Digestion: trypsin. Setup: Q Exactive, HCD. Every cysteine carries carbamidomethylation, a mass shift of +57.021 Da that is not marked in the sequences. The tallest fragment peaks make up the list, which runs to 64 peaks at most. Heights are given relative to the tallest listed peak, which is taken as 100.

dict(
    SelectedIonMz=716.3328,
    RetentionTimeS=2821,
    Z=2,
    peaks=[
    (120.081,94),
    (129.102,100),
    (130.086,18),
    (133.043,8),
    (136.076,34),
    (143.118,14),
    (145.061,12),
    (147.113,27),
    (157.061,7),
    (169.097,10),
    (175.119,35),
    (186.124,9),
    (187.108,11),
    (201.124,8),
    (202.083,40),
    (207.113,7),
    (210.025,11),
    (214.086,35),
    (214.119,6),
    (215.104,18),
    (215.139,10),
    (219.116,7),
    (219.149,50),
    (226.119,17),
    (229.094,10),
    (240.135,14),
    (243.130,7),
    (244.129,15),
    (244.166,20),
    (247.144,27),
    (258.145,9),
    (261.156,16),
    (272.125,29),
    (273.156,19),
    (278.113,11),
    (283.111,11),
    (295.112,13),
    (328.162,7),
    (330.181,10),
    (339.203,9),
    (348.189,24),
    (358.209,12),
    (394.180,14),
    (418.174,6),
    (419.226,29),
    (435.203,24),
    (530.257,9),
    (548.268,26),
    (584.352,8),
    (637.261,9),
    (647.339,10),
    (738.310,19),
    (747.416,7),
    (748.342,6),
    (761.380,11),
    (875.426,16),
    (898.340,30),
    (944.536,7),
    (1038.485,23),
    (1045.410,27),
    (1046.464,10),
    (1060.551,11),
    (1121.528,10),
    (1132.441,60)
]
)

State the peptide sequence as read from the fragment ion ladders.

The neutral mass calculated from the precursor m/z 716.3328 and charge 2+ is 1430.651 Da.

The y ladder begins at 19.018 (water plus a proton) and is read from the C-terminus:
y1 147.113: +128.095 = K
y2 261.156: +114.043 = N
y3 348.189: +87.033 = S
y4 419.226: +71.037 = A
y5 548.268: +129.042 = E
y6 647.339: +99.071 = V
y7 761.380: +114.041 = N
y8 875.426: +114.046 = N
y9 1038.485: +163.059 = Y
Remainder from the last y ion to MH+: 393.17 = a gap, left open

b series, N-terminal residue first, counted from a proton (1.007):
b2 247.144: +246.137 = a gap, perhaps F + V
b3 394.180: +147.036 = M(+15.99)

The steps fix {246.137}M[Oxidation]YNNVEASNK, where a mass stands for residues that they leave open.

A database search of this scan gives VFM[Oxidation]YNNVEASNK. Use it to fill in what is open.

VF accounts for the 246.137 gap (calc. 246.137).
The peptide's calculated mass is 1430.650 Da.

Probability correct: 0.99
Fragment annotation:
120.08: imm F
129.10: y1-H2O
130.09: y1-NH3
136.08: imm Y
147.11: y1
219.15: a2
244.13: y2-NH3
247.14: b2
261.16: y2
328.16: NNV internal
330.18: y3-H2O
348.19: y3
394.18: b3
419.23: y4
530.26: y5-H2O
548.27: y5
647.34: y6
761.38: y7
875.43: y8
1038.49: y9
1121.53: y10-CH4SO
Probably co-isolated: SGGVSFCTSDMER [z=2] - b2 145.06, y1 175.12, b3 202.08, y3 435.20, y5 637.26, y6 738.31, y7 898.34, y8 1045.41, y9 1132.44